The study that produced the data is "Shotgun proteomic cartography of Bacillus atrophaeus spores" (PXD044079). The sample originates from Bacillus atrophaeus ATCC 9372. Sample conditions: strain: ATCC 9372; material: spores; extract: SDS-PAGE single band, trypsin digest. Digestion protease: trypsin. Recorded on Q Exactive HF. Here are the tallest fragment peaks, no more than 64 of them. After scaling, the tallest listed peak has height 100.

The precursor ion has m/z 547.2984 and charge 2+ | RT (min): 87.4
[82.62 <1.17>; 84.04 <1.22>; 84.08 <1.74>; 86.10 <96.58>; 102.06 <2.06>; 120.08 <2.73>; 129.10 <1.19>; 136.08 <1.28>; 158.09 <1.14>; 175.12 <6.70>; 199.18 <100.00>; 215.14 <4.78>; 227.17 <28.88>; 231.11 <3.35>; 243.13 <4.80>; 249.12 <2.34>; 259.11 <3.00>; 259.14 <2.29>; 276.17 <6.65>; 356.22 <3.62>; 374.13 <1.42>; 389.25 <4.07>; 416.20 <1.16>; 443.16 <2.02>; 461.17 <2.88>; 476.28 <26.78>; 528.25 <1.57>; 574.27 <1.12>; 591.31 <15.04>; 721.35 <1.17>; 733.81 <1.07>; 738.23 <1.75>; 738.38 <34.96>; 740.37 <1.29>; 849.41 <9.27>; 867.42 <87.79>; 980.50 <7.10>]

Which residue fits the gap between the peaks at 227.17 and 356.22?
The gap amounts to 129.05; the matching residue is glutamate (E) at residue mass 129.04.

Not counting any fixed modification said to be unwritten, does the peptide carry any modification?
None to report.

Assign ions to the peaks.
199.18 -> a2, 86.10 -> imm(L/I), 867.42 -> y7, 738.38 -> y6, 227.17 -> b2, 476.28 -> y4, 591.31 -> y5, 849.41 -> y7-H2O, 980.50 -> y8, 175.12 -> y1, 276.17 -> y2, 243.13 -> int IE, 215.14 -> int IT, 389.25 -> y3, 356.22 -> b3, 120.08 -> imm(F), 259.14 -> y2-NH3, 102.06 -> imm(E), 84.04 -> imm(E-H2O), 721.35 -> y6-NH3, 158.09 -> y1-NH3

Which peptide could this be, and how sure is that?
LIEFDSITR, confident

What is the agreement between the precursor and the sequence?
We calculate m/z 547.2980, so the error is +0.7 ppm.